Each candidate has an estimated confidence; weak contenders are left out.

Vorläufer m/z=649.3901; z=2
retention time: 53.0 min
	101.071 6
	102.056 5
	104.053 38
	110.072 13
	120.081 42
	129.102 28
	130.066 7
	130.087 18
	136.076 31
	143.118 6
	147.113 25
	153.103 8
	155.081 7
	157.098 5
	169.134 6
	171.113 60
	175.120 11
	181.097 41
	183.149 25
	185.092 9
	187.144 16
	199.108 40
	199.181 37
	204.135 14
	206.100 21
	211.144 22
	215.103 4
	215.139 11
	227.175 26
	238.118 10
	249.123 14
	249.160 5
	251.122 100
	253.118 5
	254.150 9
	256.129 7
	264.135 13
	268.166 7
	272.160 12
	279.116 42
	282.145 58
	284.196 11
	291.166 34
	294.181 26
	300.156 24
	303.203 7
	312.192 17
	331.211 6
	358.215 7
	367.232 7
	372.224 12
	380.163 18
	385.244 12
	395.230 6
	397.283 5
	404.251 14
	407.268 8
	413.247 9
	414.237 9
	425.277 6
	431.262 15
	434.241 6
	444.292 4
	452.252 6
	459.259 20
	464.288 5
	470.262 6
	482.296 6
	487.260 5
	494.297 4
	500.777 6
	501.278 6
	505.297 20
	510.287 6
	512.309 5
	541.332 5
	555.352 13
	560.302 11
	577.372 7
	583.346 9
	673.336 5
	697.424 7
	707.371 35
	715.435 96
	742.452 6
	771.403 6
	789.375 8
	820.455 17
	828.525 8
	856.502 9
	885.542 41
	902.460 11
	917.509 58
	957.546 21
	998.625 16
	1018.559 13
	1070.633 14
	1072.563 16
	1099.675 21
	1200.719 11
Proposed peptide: PTTLGLPLTISGK
Est. probability: 0.99
PTMs: none; Molecular formula: C59H104N14O18; Mass error: +0.3 ppm; Explained intensity: 43%; Cleavages seen: 11 of 12; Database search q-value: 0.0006; Precursor neutral mass: 1296.766 Da; Order not shown by the fragments: P7-L8
What each peak is: 147.11 is y1 +K, 204.14 is y2 +G, 291.17 is y3 +S, 404.25 is y4 +I, 505.30 is y5 +T, 715.44 is y7 +PL, 828.53 is y8 +L, 885.54 is y9 +G, 998.63 is y10 +L, 1099.68 is y11 +T, 1200.72 is y12 +T, 199.11 is b2 +PT, 300.16 is b3 +T, 470.26 is b5 +LG, 583.35 is b6 +L, 129.10 is y1-H2O, 130.09 is y1-NH3, 697.42 is y7-H2O, 541.33 is y11-H2O²⁺, 181.10 is b2-H2O, 282.15 is b3-H2O, 395.23 is b4-H2O, 452.25 is b5-H2O, 171.11 is a2, 272.16 is a3, 555.35 is a6, 268.17 is GLP internal, 284.20 is LGL internal, 294.18 is PLT-H2O internal, 312.19 is PLT internal, 385.24 is TLGL internal, 425.28 is LPLT internal, 512.31 is PLTIS internal

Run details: The protease used was trypsin. Fragmentation method: HCD.